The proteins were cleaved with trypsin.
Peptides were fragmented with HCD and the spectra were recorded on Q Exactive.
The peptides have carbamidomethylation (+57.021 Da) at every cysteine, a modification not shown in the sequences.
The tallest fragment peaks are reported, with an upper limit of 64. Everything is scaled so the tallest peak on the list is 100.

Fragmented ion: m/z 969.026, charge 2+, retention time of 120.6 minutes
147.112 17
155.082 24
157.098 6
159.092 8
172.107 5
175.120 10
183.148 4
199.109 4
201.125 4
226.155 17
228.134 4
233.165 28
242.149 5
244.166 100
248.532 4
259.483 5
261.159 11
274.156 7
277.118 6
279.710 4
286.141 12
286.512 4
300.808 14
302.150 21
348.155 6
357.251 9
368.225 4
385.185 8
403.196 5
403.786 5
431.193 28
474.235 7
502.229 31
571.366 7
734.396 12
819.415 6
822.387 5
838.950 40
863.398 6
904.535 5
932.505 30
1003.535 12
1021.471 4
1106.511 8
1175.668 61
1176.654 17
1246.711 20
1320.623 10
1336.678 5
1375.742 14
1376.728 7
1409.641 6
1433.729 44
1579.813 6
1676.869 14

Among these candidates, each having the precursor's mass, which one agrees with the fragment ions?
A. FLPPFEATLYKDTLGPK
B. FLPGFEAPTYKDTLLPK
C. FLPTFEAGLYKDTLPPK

Pick B, FLPGFEAPTYKDTLLPK.

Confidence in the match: 99%
Matched peaks: 147.112 y1, 244.166 y2, 357.251 y3, 1175.668 y10, 1246.711 y11, 1375.742 y12, 1579.813 y14, 1676.869 y15, 838.950 y15++, 261.159 b2, 226.155 y2-H2O, 233.165 a2, 155.082 int PG, 199.109 int PT, 277.118 int FE, 302.150 int PGF, 348.155 int FEA, 431.193 int PGFE, 502.229 int PGFEA